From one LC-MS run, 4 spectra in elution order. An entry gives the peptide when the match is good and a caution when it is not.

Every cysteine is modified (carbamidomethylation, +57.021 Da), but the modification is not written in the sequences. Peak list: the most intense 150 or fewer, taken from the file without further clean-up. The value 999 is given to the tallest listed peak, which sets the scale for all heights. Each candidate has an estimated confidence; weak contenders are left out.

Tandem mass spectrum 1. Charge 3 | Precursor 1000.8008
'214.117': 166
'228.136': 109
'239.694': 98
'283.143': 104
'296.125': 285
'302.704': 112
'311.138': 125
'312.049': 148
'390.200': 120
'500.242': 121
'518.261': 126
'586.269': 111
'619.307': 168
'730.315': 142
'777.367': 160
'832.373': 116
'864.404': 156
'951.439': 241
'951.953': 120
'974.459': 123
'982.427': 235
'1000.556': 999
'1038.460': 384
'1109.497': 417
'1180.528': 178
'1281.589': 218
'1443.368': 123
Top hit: NVTNSSSAAAAASGAQTTGATAASSSSATQQDK as its M+1 isotope (90%)
PTMs: none
Chemical formula: C116H195N39O54
Calculated monoisotopic mass: 2998.3712 Da
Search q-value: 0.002
Species: Caenorhabditis elegans
Residues the ladder does not order: N1-V2, T3-A9, A12-A20, S27-A28, Q31-K33
Peak annotations: b2 at 214.117 | y3 at 390.200 | y4-18 at 500.242 | y4 at 518.261 | y5 at 619.307 | y7 at 777.367 | b9 at 832.373 | y8 at 864.404 | y9 at 951.439 | b11 at 974.459 | y10 at 1038.460 | y11 at 1109.497 | y12 at 1180.528 | y13 at 1281.589

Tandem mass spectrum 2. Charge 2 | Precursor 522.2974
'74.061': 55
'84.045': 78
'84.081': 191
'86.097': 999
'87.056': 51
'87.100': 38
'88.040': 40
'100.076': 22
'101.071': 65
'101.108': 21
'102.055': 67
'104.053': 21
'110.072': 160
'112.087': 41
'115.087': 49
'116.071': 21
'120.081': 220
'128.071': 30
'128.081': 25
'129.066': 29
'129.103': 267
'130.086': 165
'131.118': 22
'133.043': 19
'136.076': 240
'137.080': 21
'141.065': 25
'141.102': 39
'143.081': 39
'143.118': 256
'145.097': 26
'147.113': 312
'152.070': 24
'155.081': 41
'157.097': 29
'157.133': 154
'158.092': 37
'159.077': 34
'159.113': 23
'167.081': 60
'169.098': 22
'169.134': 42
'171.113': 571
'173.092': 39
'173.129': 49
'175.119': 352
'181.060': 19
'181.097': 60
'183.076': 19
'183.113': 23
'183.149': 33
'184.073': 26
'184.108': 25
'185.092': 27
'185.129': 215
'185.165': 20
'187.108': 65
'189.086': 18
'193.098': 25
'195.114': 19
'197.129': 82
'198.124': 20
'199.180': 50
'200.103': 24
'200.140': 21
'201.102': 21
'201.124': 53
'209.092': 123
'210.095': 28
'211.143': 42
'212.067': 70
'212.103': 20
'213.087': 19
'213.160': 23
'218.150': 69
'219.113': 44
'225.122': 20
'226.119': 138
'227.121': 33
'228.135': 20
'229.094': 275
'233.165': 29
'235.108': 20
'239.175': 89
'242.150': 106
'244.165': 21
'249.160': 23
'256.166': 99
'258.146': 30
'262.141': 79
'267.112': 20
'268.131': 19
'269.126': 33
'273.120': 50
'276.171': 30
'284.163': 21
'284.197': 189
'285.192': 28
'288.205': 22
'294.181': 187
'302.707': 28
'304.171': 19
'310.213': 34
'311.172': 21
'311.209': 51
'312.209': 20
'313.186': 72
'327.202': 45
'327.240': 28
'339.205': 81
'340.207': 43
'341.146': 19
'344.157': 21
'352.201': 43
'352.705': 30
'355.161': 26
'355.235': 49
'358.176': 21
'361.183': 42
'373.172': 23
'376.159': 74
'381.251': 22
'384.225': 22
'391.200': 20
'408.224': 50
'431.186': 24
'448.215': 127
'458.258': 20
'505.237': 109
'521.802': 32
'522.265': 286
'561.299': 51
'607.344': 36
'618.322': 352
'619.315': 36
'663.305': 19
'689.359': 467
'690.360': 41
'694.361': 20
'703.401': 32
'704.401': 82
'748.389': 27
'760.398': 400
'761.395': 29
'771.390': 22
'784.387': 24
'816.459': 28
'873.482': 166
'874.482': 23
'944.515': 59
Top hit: VALAAGLSADR (99%)
PTMs: none
Chemical formula: C44H78N14O15
Calculated monoisotopic mass: 1042.5771 Da
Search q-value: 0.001
Species: Caenorhabditis elegans
Residues the ladder does not order: A9-D10
Peak annotations: L/I immonium at 86.097 | L/I immonium 13C at 87.100 | D immonium at 88.040 | internal AG-28 at 101.071 | R-17 immonium at 112.087 | internal AA-28 at 115.087 | internal AG at 129.066 | internal SA-18 at 141.065 | internal AA at 143.081 | a2 at 143.118 | internal AL-28 at 157.133 | y1-17 at 158.092 | internal SA at 159.077 | b2 at 171.113 | internal LS-28 at 173.129 | y1 at 175.119 | internal LS-18 at 183.113 | internal AL at 185.129 | internal AAG at 200.103 | internal LS at 201.124 | internal AGL at 242.150 | internal ALA at 256.166 | internal GLS at 258.146 | y2-17 at 273.120 | b3 at 284.197 | internal LAAG at 313.186 | internal ALAA at 327.202 | a4 at 327.240 | y3-17 at 344.157 | b4 at 355.235 | y3 at 361.183 | y4-17 at 431.186 | y4 at 448.215 | y5 at 561.299 | y6 at 618.322 | y7 at 689.359 | y7 13C at 690.360 | y8 at 760.398 | y8 13C at 761.395 | y9 at 873.482 | y9 13C at 874.482 | y10 at 944.515

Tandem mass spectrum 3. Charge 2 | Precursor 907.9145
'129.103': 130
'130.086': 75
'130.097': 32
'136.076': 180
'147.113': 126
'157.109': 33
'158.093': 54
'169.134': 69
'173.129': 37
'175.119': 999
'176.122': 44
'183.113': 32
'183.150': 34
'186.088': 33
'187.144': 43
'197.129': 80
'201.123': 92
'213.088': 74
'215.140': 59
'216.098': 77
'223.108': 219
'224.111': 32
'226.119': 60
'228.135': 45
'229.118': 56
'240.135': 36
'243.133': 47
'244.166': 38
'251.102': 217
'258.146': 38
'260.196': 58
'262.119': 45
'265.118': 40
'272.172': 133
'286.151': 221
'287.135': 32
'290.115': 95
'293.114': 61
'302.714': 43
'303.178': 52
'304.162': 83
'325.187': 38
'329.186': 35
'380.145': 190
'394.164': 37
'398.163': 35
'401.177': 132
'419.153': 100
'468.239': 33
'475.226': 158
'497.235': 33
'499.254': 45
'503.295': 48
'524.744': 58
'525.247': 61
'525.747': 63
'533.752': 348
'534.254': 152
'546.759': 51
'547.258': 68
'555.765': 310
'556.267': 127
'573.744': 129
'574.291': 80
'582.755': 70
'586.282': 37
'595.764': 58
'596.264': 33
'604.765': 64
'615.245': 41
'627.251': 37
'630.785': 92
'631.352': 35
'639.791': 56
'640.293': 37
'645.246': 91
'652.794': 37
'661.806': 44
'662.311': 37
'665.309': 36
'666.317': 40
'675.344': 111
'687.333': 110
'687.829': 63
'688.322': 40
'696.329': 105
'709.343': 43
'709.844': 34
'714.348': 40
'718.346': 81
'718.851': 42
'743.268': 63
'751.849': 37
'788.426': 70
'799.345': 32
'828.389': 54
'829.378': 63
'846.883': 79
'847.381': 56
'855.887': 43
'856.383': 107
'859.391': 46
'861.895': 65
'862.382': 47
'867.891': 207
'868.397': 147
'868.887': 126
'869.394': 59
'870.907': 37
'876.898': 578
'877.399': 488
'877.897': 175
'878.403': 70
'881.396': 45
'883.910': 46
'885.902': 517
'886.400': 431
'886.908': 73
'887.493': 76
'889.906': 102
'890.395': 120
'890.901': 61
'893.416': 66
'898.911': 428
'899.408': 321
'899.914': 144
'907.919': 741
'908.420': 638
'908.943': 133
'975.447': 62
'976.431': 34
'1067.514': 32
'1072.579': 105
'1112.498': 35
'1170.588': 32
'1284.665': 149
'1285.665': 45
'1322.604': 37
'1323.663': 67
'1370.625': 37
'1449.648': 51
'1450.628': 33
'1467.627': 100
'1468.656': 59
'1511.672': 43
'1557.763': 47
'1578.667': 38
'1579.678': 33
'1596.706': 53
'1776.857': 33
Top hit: not identified

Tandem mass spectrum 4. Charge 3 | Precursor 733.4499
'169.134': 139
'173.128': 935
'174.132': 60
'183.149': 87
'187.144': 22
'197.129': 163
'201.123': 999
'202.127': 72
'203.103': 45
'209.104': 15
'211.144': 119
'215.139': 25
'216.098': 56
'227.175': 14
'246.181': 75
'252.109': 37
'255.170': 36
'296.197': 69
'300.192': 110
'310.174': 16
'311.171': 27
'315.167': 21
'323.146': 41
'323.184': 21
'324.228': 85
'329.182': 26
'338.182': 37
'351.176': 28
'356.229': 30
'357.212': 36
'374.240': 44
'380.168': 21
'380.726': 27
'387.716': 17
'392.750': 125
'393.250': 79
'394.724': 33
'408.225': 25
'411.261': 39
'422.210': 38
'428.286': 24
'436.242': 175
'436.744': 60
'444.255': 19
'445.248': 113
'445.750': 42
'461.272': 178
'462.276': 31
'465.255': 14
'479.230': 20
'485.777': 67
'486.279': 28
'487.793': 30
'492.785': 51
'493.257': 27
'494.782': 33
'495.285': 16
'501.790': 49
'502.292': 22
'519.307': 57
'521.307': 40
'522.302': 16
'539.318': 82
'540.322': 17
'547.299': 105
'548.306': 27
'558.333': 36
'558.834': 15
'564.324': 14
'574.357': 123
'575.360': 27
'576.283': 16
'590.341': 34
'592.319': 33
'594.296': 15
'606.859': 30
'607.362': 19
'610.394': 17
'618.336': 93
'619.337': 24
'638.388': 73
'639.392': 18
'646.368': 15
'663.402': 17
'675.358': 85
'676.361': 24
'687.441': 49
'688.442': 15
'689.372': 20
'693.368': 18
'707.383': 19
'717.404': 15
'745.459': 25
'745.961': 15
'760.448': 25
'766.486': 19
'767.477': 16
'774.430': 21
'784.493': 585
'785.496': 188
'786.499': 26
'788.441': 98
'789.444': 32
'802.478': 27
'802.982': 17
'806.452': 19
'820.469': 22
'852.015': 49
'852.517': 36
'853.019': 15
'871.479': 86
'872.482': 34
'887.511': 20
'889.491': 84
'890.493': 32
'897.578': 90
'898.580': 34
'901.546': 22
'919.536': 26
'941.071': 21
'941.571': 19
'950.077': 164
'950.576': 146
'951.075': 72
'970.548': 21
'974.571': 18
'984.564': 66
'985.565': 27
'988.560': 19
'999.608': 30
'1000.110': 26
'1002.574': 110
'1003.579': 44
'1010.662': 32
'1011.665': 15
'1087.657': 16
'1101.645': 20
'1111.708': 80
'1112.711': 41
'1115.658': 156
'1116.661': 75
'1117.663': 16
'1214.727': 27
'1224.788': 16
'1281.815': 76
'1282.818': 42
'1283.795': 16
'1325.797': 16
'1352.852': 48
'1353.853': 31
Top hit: TVVPVVGGHAGITIIPLLSQVK (99%)
PTMs: none
Chemical formula: C102H176N26O27
Calculated monoisotopic mass: 2197.3198 Da
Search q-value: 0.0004
Species: Caenorhabditis elegans
Residues the ladder does not order: T1-V2, V21-K22
Peak annotations: internal VP-28 at 169.134 | a2 at 173.128 | a2 13C at 174.132 | internal IP-28 at 183.149 | internal IT-28 at 187.144 | internal VP at 197.129 | b2 at 201.123 | b2 13C at 202.127 | internal HA at 209.104 | internal IP at 211.144 | internal IT at 215.139 | internal SQ at 216.098 | internal II at 227.175 | y2 at 246.181 | internal GGH at 252.109 | internal VVP at 296.197 | b3 at 300.192 | internal LSQ-18 at 311.171 | internal SQV at 315.167 | internal GGHA at 323.146 | internal IIP at 324.228 | internal LSQ at 329.182 | internal VGGH at 351.176 | y3-18 at 356.229 | y3-17 at 357.212 | y3 at 374.240 | y7^2+ at 392.750 | y7^2+ 13C at 393.250 | internal PLLS at 411.261 | y4 at 461.272 | y4 13C at 462.276 | internal PLLSQ at 539.318 | internal PLLSQ 13C at 540.322 | internal PVVGGH at 547.299 | internal PVVGGH 13C at 548.306 | y5 at 574.357 | y5 13C at 575.360 | internal PLLSQV at 638.388 | internal PLLSQV 13C at 639.392 | y6 at 687.441 | y6 13C at 688.442 | y14^2+ at 745.459 | y14^2+ 13C at 745.961 | y7-18 at 766.486 | y7 at 784.493 | y7 13C at 785.496 | y7 13C2 at 786.499 | y16^2+ at 802.478 | y16^2+ 13C at 802.982 | y17^2+ at 852.015 | y17^2+ 13C at 852.517 | y17^2+ 13C2 at 853.019 | y8 at 897.578 | y8 13C at 898.580 | y18^2+ at 901.546 | y19-18^2+ at 941.071 | y19-18^2+ 13C at 941.571 | y19^2+ at 950.077 | y19^2+ 13C at 950.576 | y19^2+ 13C2 at 951.075 | y20^2+ at 999.608 | y20^2+ 13C at 1000.110 | y9 at 1010.662 | y9 13C at 1011.665 | y10 at 1111.708 | y10 13C at 1112.711 | y11 at 1224.788 | y12 at 1281.815 | y12 13C at 1282.818 | y13 at 1352.852 | y13 13C at 1353.853

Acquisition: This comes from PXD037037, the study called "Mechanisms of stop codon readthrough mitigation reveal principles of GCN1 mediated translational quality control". The study's record names Caenorhabditis elegans and Homo sapiens. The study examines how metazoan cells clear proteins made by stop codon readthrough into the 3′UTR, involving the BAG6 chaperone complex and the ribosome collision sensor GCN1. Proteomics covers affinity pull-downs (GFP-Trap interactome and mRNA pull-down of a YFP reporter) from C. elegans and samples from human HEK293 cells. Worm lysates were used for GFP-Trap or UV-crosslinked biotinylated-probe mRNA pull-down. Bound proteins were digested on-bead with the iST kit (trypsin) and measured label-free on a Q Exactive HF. Enzyme used for proteolysis: trypsin. Spectra were recorded on Q Exactive HF using HCD fragmentation.